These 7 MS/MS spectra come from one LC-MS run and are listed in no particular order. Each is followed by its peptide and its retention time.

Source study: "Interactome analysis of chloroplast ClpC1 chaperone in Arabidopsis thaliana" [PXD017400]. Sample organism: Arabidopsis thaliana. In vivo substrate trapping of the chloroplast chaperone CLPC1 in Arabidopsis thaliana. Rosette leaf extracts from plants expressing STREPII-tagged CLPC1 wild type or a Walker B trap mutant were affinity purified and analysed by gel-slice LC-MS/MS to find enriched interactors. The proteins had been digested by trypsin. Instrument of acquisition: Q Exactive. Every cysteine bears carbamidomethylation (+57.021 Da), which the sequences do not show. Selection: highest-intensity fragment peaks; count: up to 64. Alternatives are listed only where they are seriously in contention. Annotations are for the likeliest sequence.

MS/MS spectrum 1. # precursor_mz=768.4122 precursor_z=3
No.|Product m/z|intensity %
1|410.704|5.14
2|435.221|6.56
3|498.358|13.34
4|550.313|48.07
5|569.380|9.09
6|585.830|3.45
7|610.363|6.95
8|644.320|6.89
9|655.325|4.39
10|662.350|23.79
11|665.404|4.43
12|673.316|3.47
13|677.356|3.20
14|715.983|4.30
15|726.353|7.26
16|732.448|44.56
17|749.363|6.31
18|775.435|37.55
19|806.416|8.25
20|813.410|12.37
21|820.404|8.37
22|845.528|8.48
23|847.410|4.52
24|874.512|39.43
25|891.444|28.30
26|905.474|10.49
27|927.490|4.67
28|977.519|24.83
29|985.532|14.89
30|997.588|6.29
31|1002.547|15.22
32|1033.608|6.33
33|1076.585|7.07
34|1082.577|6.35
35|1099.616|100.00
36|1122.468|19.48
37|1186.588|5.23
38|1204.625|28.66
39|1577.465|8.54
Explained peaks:
435.221: y4+
550.313: y10++
585.830: y11++
662.350: y6+
665.404: int PQVLNL
749.363: b6+
775.435: y7+
820.404: b7+
874.512: y8+
891.444: b8+
985.532: y9-NH3+
1099.616: y10+
1186.588: b11-H2O+
Hits:
  FSLLCQAALEAPQVLNLNSSK (0.99)
RT (min): 43.7

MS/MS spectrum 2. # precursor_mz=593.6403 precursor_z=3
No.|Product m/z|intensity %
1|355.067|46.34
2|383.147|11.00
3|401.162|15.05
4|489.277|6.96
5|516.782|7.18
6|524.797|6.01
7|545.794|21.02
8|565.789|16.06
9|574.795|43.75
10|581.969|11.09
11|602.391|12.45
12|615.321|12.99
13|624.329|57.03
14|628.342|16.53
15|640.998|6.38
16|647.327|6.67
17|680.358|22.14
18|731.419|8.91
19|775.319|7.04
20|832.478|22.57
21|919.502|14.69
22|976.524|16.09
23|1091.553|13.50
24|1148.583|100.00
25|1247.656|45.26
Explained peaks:
401.162: b4-H2O+
565.789: y11-H2O++
574.795: y11++
602.391: y5+
615.321: y12-H2O++
624.329: y12++
731.419: y6+
832.478: y7+
919.502: y8+
976.524: y9+
1091.553: y10+
1148.583: y11+
1247.656: y12+
Hits:
  DTTTIVGDGSTEEVVKK (0.99)
RT (min): 21.5

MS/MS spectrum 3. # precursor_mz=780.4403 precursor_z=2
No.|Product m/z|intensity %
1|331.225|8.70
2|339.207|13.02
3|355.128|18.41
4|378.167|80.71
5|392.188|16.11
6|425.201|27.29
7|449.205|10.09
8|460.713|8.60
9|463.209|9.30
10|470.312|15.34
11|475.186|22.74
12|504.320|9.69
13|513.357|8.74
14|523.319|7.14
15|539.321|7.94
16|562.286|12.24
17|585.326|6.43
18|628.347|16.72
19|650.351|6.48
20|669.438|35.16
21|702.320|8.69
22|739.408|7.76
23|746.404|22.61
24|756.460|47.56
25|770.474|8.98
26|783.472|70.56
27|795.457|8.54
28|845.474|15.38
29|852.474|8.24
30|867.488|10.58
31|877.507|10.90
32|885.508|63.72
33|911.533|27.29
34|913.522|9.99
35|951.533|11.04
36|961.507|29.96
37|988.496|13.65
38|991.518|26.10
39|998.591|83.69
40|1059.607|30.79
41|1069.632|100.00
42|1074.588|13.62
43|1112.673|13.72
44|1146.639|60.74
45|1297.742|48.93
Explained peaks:
339.207: int PLQ
378.167: b3+
562.286: b5+
669.438: y6+
756.460: y7+
867.488: y8-H2O+
885.508: y8+
988.496: b9+
998.591: y9+
1069.632: y10+
1297.742: y12+
Hits:
  VYDIAIESPLQLAK (0.99)
RT (min): 37.6

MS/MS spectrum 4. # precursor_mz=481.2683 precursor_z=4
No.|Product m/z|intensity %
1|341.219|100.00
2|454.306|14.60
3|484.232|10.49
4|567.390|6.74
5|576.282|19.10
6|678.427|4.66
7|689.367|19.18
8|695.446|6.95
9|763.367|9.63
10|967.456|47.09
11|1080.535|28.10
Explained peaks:
341.219: y3+
454.306: y4+
484.232: b8++
567.390: y5+
576.282: b5+
678.427: y6-NH3+
689.367: b6+
695.446: y6+
967.456: b8+
1080.535: b9+
Hits:
  GFKDQIYDIFQLLPPK (0.99)
RT (min): 44.8

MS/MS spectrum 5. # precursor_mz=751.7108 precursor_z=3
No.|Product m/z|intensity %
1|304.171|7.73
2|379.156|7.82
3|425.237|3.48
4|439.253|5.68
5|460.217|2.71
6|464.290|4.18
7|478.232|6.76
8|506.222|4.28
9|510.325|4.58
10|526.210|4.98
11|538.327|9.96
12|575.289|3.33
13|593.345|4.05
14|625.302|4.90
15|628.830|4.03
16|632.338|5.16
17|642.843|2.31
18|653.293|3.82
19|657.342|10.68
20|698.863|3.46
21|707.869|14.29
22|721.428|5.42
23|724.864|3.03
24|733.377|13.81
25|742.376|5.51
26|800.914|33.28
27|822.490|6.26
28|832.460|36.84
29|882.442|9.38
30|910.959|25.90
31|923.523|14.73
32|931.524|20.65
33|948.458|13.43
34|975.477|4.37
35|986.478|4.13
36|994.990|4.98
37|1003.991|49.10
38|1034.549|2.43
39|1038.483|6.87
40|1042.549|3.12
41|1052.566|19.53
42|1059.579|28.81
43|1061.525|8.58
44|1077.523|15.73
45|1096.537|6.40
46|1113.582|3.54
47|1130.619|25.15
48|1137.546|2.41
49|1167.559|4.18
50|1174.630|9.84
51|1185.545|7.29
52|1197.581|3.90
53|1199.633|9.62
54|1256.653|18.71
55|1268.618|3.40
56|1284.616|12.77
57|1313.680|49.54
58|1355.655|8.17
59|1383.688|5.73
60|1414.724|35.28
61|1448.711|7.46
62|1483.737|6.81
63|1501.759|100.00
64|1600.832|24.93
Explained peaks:
304.171: b3+
464.290: y4+
625.302: a6+
628.830: y11++
653.293: b6+
657.342: y12++
698.863: y13-H2O++
707.869: y13++
721.428: y6+
742.376: y14-H2O++
800.914: y15++
882.442: y16++
910.959: y17++
923.523: y8+
975.477: y18++
994.990: y19-H2O++
1003.991: y19++
1034.549: y9-H2O+
1052.566: y9+
1077.523: y20++
1199.633: y10+
1256.653: y11+
1313.680: y12+
1414.724: y13+
1483.737: y14-H2O+
1501.759: y14+
1600.832: y15+
Hits:
  VFGEGYVSTGGFETTKEFVAK (0.99)
RT (min): 32.7

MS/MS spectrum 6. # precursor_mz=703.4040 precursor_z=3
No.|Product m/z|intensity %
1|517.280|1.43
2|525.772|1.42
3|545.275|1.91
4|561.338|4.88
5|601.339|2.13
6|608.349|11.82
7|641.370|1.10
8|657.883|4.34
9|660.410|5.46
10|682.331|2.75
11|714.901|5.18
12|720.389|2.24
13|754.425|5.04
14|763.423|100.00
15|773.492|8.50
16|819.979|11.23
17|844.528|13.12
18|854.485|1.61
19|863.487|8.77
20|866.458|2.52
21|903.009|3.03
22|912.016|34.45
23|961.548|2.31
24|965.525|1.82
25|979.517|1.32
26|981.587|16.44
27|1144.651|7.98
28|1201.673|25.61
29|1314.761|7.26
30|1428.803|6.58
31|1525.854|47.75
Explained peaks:
545.275: int PNLGY
561.338: y5+
601.339: y11++
608.349: y17+++
641.370: y18+++
657.883: y12++
660.410: y6+
682.331: int PNLGYH
714.901: y13++
754.425: y14-H2O++
763.423: y14++
773.492: y7+
819.979: y15++
844.528: y8+
854.485: y16-H2O++
863.487: y16++
903.009: y17-H2O++
912.016: y17++
961.548: y18++
981.587: y9+
1144.651: y10+
1201.673: y11+
1314.761: y12+
1428.803: y13+
1525.854: y14+
Hits:
  SVVPSIPNLGYHALVSSLVR (0.99)
RT (min): 40.1

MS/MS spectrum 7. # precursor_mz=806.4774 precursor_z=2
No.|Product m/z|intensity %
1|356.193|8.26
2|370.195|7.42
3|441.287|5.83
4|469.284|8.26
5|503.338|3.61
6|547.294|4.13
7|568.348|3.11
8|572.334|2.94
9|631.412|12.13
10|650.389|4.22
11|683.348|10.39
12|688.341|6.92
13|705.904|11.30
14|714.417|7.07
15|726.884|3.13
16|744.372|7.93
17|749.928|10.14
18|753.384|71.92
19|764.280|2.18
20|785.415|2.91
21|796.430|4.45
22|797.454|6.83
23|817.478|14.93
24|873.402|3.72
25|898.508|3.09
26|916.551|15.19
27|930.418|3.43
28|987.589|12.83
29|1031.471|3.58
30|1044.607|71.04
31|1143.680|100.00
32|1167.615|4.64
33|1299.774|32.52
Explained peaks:
356.193: int AQGV
441.287: a5+
469.284: b5+
568.348: b6+
572.334: y12++
631.412: y6+
650.389: y14++
705.904: y15-NH3++
714.417: y15++
749.928: y16++
817.478: y8+
916.551: y9+
987.589: y10+
1044.607: y11+
1143.680: y12+
1299.774: y14+
Hits:
  IAQGVVGAVADKGSVLK (0.99)
RT (min): 25.1